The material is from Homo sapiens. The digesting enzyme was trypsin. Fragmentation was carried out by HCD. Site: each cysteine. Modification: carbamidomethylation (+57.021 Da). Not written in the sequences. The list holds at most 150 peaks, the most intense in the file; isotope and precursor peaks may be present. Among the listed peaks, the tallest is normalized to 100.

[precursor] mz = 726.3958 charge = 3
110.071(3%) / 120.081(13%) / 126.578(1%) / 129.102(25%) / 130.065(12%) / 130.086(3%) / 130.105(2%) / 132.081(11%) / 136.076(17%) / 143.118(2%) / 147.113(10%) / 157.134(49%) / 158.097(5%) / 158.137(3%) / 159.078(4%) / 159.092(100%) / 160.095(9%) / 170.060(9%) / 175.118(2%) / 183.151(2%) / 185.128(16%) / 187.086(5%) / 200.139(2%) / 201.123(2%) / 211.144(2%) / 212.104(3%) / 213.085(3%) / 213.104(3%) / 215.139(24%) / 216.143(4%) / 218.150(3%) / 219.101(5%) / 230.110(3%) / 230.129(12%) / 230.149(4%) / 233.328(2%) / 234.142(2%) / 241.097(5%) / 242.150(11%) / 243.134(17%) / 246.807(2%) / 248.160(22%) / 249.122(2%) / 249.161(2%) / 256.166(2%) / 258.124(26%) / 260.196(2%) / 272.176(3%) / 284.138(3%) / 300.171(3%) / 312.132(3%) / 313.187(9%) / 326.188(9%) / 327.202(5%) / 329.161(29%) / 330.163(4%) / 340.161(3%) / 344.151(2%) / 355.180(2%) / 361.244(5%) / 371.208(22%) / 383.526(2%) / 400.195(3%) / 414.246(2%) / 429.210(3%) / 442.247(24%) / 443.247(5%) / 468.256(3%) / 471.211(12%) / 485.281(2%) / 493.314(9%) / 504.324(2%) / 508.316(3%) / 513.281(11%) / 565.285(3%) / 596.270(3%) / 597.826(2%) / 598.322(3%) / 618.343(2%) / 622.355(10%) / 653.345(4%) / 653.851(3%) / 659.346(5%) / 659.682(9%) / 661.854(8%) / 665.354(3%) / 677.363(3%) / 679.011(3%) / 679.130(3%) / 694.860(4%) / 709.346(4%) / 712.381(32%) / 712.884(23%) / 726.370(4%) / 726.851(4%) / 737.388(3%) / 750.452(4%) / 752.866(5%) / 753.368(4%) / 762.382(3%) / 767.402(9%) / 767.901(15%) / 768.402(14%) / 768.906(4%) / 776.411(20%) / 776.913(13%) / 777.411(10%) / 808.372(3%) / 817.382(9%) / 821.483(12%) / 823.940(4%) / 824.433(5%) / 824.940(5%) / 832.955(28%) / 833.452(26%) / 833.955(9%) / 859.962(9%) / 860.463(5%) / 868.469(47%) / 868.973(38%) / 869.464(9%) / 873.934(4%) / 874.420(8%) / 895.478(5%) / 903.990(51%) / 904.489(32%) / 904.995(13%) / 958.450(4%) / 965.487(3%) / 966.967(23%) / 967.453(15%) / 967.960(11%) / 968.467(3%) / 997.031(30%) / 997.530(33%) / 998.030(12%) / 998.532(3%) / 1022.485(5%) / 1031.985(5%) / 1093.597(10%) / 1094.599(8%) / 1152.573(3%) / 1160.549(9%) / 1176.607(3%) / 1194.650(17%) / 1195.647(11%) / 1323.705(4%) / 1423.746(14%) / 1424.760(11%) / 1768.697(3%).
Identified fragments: y1 147.113 | y2 248.160 | y3 361.244 | y4 508.316 | y5 622.355 | y6 750.452 | y7 821.483 | y10 1093.597 | y11 1194.650 | y11++ 597.826 | y12++ 661.854 | y13 1423.746 | y13++ 712.381 | y14++ 776.411 | y15++ 832.955 | y16++ 868.469 | y17++ 903.990 | y18++ 997.031 | b2 185.128 | b3 371.208 | b4 442.247 | b5 513.281 | y1-H2O 129.102 | y1-NH3 130.086 | y2-H2O 230.149 | y12-NH3++ 653.345 | y14-H2O++ 767.402 | y14-NH3++ 767.901 | y15-H2O++ 823.940 | y15-NH3++ 824.433 | y16-NH3++ 859.962 | y17-NH3++ 895.478 | b7-NH3 737.388 | a2 157.134 | a4 414.246 | AK internal 200.139 | IT internal 215.139 | WA-CO internal 230.129 | LQ internal 242.150 | AAL internal 256.166 | WA internal 258.124 | IW-CO internal 272.176 | IW internal 300.171 | ALQ internal 313.187 | WAA internal 329.161 | immonium F 120.081 | immonium W 159.092 | y1-H2O isotope 130.105 | a2 isotope 158.137 | immonium W isotope 160.095 | IT internal isotope 216.143 | y2 isotope 249.161 | WAA internal isotope 330.163 | b4 isotope 443.247 | y11++ isotope 598.322 | y12-NH3++ isotope 653.851 | y13++ isotope 712.884 | y14-NH3++ isotope 768.402 | y14-NH3++ 2nd isotope 768.906 | y14++ isotope 776.913 | y14++ 2nd isotope 777.411 | y15-NH3++ isotope 824.940 | y15++ isotope 833.452 | y15++ 2nd isotope 833.955 | y16-NH3++ isotope 860.463 | y16++ isotope 868.973 | y17++ isotope 904.489 | y17++ 2nd isotope 904.995 | y18++ isotope 997.530 | y18++ 2nd isotope 998.030 | y18++ 3rd isotope 998.532 | y10 isotope 1094.599 | y11 isotope 1195.647 | y13 isotope 1424.760
Suggested sequence: AIWAALQTQTSNAAKNFITK, 0.99
PTMs: none; Cleavages seen: 16 of 19; Precursor neutral mass: 2176.166 Da; Order not shown by the fragments: A1-I2, S11-A13